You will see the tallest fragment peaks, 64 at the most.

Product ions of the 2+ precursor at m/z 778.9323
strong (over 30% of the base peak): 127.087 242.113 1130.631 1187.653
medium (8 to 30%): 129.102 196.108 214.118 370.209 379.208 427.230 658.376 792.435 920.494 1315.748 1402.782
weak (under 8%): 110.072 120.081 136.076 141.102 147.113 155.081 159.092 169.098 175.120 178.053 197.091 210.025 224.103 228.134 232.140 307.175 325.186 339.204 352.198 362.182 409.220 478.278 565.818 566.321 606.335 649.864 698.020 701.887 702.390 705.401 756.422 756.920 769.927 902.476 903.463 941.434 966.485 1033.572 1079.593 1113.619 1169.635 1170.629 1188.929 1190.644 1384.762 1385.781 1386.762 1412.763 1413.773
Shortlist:
* (+57.02)-PSKGPLQSVQVFGR (prob. 80%)
Neutral mass: 1555.850 Da
Assignments: 175.120: y1+, 232.140: y2+, 379.208: y3+, 478.278: y4+, 606.335: y5+, 705.401: y6+, 792.435: y7+, 920.494: y8+, 1033.572: y9+, 1130.631: y10+, 565.818: y10++, 1187.653: y11+, 1315.748: y12+, 658.376: y12++, 1402.782: y13+, 701.887: y13++, 155.081: b1+, 242.113: b2+, 370.209: b3+, 427.230: b4+, 1079.593: b10+, 362.182: y3-NH3+, 902.476: y8-H2O+, 903.463: y8-NH3+, 1169.635: y11-H2O+, 1170.629: y11-NH3+, 649.864: y12-NH3++, 1384.762: y13-H2O+, 224.103: b2-H2O+, 352.198: b3-H2O+, 409.220: b4-H2O+, 127.087: a1+, 214.118: a2+, 769.927: prec-H2O++, 228.134: int VQ, 339.204: int PLQ, 120.081: F immonium, 566.321: y10++ 13C, 702.390: y13++ 13C

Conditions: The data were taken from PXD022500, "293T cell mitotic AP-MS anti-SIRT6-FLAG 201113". Sample: Homo sapiens. The sample: strain: HEK293T; material: cells; treatment: paclitaxel (mitotic arrest); time: mitosis; medium: DMEM with 10% fetal bovine serum; extract: anti-FLAG immunoprecipitation, in-gel digest. Digestion: trypsin. Run on Q Exactive HF, fragmented with HCD.